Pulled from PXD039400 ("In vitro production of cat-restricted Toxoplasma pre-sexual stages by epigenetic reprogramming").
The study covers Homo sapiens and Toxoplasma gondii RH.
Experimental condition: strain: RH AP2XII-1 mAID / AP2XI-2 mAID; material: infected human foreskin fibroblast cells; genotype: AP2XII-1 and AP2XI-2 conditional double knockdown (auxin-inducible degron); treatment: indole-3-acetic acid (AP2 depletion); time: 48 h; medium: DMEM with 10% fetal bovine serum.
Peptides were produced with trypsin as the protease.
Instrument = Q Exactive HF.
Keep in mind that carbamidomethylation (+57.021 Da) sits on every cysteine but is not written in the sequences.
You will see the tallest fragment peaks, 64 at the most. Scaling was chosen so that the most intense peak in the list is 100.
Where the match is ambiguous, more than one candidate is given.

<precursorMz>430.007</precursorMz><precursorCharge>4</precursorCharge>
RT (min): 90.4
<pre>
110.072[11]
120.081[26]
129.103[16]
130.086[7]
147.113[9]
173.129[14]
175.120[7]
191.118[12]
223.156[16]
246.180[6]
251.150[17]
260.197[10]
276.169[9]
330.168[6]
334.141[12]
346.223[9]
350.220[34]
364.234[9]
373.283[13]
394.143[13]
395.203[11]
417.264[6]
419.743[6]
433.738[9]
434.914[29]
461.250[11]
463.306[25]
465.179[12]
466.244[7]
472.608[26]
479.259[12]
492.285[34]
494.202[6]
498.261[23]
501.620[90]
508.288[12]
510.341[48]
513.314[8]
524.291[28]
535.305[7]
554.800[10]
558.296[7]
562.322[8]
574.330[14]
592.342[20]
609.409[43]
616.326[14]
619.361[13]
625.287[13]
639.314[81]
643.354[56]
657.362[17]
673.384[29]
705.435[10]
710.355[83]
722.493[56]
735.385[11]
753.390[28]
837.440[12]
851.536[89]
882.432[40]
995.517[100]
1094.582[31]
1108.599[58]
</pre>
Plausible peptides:
- LKEHASSLELVHIIK | firm, 99%
Modifications: none | Calculated mass: 1715.9934 Da | Bonds covered: 10 of 14 | Organism: Toxoplasma gondii | Neutral mass: 1715.999 Da
Matched peaks: 147.11 [y1], 260.20 [y2], 373.28 [y3], 510.34 [y4], 609.41 [y5], 722.49 [y6], 851.54 [y7], 535.31 [y14+++], 508.29 [b4], 753.39 [b7], 433.74 [b8++], 995.52 [b9], 498.26 [b9++], 1108.60 [b10], 554.80 [b10++], 129.10 [y1-H2O], 130.09 [y1-NH3], 417.26 [y7-H2O++], 735.39 [b7-H2O], 330.17 [int. SLE], 350.22 [int. LVH], 364.23 [int. HII], 395.20 [int. KEH], 463.31 [int. LVHI], 466.24 [int. KEHA], 479.26 [int. ELVH], 110.07 [H immonium]
Likely interfering peptide: FADFMVK (2+, m/z 429.22): 246.18 [y2], 334.14 [b3], 524.29 [y4], 639.31 [y5], 710.36 [y6]